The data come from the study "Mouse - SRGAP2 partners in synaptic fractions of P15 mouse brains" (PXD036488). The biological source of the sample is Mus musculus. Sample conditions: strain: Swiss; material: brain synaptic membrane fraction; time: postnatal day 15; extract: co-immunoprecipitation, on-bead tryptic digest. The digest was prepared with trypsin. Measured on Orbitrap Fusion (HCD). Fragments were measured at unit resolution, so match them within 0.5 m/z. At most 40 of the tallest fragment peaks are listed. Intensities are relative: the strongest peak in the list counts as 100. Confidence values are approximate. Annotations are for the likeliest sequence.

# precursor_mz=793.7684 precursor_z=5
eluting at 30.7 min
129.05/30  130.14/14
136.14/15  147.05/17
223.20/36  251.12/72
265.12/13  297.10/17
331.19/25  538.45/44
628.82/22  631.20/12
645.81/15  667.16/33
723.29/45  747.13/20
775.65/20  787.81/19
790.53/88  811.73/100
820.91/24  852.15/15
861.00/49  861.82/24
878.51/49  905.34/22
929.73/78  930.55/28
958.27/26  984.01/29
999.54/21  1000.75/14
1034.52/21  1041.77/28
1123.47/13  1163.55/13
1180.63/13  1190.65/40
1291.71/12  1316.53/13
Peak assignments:
147.05: y(1) +K
331.19: y(3) +PS
905.34: y(8)
538.45: y(10)^2+ +GL
1190.65: y(11) +D
631.20: y(12)^2+ +A
820.91: y(15)^2+ +YSE
878.51: y(16)^2+ +D
628.82: y(17)^3+ +K
667.16: y(18)^3+ +D
1123.47: y(20)^2+ +MD
1180.63: y(21)^2+ +D
251.12: b(2) +HL
723.29: b(6)
747.13: b(13)^2+
861.00: b(15)^2+ +LD
984.01: b(17)^2+ +MD
775.65: b(20)^3+ +DKD
129.05: y(1)-H2O
223.20: a(2)
1041.77: b(18)^2+ or y(28)-H2O^3+
790.53: prec-H2O^5+
136.14: imm. Y
First choice: HLTQQDTRPAEQSLDMDDKDYSEADGLSERTTPSK 0.90
PTMs: none; Formula: C162H258N48O66S; Calculated mass: 3963.8028 Da; Mass error: +0.7 ppm; Share of listed intensity explained: 63%; Cleavages seen: 15 of 34; Organism: Mus musculus; Observed mass: 3963.806 Da; Order not fixed by the main ion series: H1-L2, T3-D6, T7-S13, M16-D17, Y21-E23, G26-L27, S28-T32, P33-S34